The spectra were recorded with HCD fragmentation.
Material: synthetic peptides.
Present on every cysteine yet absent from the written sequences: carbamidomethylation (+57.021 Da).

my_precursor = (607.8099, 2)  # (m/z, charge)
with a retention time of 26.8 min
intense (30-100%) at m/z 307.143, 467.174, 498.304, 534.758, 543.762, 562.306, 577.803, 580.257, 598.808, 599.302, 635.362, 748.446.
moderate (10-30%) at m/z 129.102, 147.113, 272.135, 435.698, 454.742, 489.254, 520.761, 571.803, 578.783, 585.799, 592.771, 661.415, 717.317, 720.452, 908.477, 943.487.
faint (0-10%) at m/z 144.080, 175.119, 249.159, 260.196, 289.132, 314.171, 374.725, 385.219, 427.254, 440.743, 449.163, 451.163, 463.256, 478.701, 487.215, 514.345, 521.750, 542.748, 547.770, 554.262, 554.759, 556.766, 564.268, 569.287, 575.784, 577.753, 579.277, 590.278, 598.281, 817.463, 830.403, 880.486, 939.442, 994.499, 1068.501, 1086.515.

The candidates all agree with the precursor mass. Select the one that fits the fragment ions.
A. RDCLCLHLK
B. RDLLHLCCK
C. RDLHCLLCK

B

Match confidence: high, 99%
Assignments: {"y1": 147.113, "y2": 307.143, "y3": 467.174, "y4": 580.257, "y5": 717.317, "y6": 830.403, "y7": 943.487, "b2": 272.135, "b3": 385.219, "b4": 498.304, "b5": 635.362, "b6": 748.446, "b6++": 374.725, "b7": 908.477, "b7++": 454.742, "b8": 1068.501, "b8++": 534.758, "y1-H2O": 129.102, "y2-H2O": 289.132, "y3-H2O": 449.163, "a6": 720.452, "a7": 880.486, "precursor-H2O++": 598.808, "precursor-NH3++": 599.302}